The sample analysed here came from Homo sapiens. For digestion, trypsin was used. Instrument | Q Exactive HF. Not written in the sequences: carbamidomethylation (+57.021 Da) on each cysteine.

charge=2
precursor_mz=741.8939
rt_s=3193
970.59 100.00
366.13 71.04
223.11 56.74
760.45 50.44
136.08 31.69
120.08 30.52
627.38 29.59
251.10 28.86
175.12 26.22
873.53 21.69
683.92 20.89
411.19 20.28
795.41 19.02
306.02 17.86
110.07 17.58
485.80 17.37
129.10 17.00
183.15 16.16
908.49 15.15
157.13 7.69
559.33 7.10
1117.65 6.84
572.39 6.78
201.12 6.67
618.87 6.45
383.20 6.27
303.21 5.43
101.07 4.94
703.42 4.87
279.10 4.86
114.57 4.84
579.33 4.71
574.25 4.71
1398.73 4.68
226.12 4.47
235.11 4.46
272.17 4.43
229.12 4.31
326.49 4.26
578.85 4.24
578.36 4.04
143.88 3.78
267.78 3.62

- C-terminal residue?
  Arginine (R)

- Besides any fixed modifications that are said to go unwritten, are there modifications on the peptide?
  No reportable modification.

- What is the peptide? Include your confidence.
  SYDFPIGMGIVKR
Confidence: very strong
Close rivals: none

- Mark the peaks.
  y(9) 970.59, b(3) 366.13, a(2) 223.11, y(7) 760.45, immonium Y 136.08, immonium F 120.08, b(2) 251.10, y(1) 175.12, y(8) 873.53, y(9)^2+ 485.80, y(10)^2+ 559.33, y(10) 1117.65, y(5) 572.39, y(2) 303.21, y(6) 703.42, int(YD) 279.10

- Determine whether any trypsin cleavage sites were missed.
  No cut occurred after K12, so the count is 1.